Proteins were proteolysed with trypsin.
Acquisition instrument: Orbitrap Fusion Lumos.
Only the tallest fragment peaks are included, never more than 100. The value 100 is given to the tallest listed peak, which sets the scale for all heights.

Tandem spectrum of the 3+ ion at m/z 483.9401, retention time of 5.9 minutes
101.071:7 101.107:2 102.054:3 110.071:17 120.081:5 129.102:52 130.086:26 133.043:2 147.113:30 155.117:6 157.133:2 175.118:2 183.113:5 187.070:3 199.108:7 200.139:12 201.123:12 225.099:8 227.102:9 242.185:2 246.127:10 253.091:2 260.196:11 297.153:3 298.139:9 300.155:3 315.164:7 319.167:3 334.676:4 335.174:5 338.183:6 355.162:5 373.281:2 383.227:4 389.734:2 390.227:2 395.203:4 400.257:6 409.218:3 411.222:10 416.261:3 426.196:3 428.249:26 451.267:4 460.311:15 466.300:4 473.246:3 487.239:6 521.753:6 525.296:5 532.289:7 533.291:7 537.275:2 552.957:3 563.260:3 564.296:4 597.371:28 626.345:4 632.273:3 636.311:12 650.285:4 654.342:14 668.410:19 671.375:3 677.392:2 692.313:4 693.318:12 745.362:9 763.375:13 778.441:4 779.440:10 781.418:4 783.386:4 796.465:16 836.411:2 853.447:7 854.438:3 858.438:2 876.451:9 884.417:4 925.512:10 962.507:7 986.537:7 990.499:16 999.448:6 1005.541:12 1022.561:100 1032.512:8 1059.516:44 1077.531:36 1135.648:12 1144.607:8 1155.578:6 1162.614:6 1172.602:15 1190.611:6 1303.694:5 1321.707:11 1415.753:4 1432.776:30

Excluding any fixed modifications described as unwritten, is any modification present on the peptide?
No reportable modification.

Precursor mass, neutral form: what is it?
The m/z less the proton mass (1.00728), all multiplied by 3, is 1448.798 Da.

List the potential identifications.
#1 KADLPEQAHSIIK: 99%

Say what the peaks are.
101.071 (imm(Q)), 101.107 (a1), 102.054 (imm(E)), 110.071 (imm(H)), 129.102 (y1-H2O), 130.086 (y1-NH3), 147.113 (y1), 183.113 (b2-NH3), 187.070 (internal-AD), 199.108 (internal-PE-CO), 200.139 (b2), 201.123 (internal-SI), 225.099 (internal-HS), 227.102 (internal-PE), 242.185 (y2-H2O), 260.196 (y2), 297.153 (b3-H2O), 298.139 (b3-NH3), 300.155 (internal-ADL), 315.164 (b3), 319.167 (b6-NH3 2+), 338.183 (internal-HSI), 355.162 (internal-PEQ), 373.281 (y3), 389.734 (y7-H2O 2+), 390.227 (y7-NH3 2+), 400.257 (a4), 409.218 (internal-AHSI), 411.222 (b4-NH3), 426.196 (internal-PEQA), 428.249 (b4), 451.267 (internal-HSII), 460.311 (y4), 487.239 (b9-NH3 2+), 525.296 (b5), 563.260 (internal-PEQAH), 597.371 (y5), 650.285 (internal-PEQAHS), 654.342 (b6), 668.410 (y6), 779.440 (y7-NH3), 796.465 (y7), 836.411 (b8-NH3), 853.447 (b8), 925.512 (y8), 962.507 (a9), 990.499 (b9), 1005.541 (y9-NH3), 1022.561 (y9), 1059.516 (b10-H2O), 1077.531 (b10), 1135.648 (y10), 1162.614 (a11), 1172.602 (b11-H2O), 1190.611 (b11), 1303.694 (b12), 1321.707 (y12)

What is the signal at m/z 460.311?
Peak m/z 460.311 -> y4: the last 4 residues (SIIK), charge 1+.

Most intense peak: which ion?
That's y9 at m/z 1022.561, in other words the last 9 residues (PEQAHSIIK), charge 1+.